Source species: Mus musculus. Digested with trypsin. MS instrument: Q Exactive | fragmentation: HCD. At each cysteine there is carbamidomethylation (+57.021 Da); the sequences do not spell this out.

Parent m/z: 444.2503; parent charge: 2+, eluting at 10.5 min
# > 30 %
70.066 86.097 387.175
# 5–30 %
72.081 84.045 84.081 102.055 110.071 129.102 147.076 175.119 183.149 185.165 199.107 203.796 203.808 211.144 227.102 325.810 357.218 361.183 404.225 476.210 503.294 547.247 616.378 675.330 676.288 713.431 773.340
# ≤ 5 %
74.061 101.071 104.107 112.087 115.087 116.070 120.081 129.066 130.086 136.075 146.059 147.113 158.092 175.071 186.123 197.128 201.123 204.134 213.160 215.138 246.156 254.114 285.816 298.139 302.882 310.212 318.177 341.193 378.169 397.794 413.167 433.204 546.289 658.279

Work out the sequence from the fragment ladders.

The precursor appears at m/z 444.2503 with charge 2+; its neutral mass is 886.486 Da.

y-ion series, C-terminus onward, starting at 19.018 (water plus a proton):
y1 175.119: +156.101 = R
y2 246.156: +71.037 = A
y4 404.225: +158.069 = possibly A + S, or G + T
y5 503.294: +99.069 = V
y6 616.378: +113.084 = L/I
y7 713.431: +97.053 = P
MH+ exceeds the last y ion by 174.06, corresponding to a mass that would fit S + S

Together the steps give [174.06]PLV[158.069]AR, with each open stretch written as its mass. L stands for leucine or isoleucine, which have the same mass.

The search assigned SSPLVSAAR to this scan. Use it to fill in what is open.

The gap of 174.06 is SS, calculated 174.064.
The gap of 158.069 is SA, calculated 158.069.
Calculated mass 886.487 Da; observed 886.486 Da.

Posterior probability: 0.99
What each peak is:
immonium P 70.07
immonium L/I 86.10
PL-28 internal 183.15
y_5 503.29
y_1 175.12
PL internal 211.14
immonium V 72.08
y_4 404.23
LV-28 internal 185.17
y_7(2+) 357.22
y_6 616.38
y_7 713.43
a_2 147.08
b_2 175.07
LV internal 213.16
immonium R-17 112.09
y_1-17 158.09
b_3-18 254.11
PLV internal 310.21
y_2 246.16